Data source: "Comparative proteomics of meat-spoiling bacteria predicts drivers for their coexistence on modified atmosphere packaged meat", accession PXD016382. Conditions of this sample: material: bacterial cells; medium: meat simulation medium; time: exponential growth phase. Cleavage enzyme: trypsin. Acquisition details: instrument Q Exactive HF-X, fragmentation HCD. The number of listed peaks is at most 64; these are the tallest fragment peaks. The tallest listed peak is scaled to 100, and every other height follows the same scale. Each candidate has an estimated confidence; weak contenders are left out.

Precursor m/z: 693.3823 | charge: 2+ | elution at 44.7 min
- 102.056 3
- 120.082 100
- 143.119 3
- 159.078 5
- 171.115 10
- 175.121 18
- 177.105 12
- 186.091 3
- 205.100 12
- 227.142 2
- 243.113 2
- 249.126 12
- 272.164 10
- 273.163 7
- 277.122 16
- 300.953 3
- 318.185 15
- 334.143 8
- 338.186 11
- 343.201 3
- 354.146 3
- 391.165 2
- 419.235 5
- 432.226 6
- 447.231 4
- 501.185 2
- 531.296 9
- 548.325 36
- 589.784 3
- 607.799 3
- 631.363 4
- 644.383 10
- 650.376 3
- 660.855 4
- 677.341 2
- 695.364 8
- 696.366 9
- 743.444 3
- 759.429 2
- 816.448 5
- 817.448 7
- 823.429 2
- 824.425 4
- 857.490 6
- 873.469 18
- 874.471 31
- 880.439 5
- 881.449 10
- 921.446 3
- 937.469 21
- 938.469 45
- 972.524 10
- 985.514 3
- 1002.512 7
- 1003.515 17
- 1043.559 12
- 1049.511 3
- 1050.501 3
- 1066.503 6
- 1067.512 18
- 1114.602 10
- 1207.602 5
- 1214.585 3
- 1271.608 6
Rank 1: SALAADNVLVQER
Confidence in the match: 99%
Elemental formula: C58H100N18O21 | Precursor mass error: +13.7 ppm | Matched intensity: 16% | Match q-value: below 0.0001 | Taxon: Leuconostoc gelidum | Residues the ladder does not order: S1-A2, Q11-E12
Assigned peaks: 175.121 = y1; 1043.559 = y9; 272.164 = b3; 972.524 = y8; 644.383 = y5; 1114.602 = y10; 531.296 = y4; 432.226 = y3; 857.490 = y7; 159.078 = b2; 343.201 = b4; 743.444 = y6; 102.056 = immonium E
Apparently also in the isolation window: LGFEGGQM(+15.99)PLYR [z=2] - 171.115 = b2; 318.185 = b3; 338.186 = y2; 447.231 = b4; 548.325 = y4; 695.364 = y5; 823.429 = y6; 937.469 = y8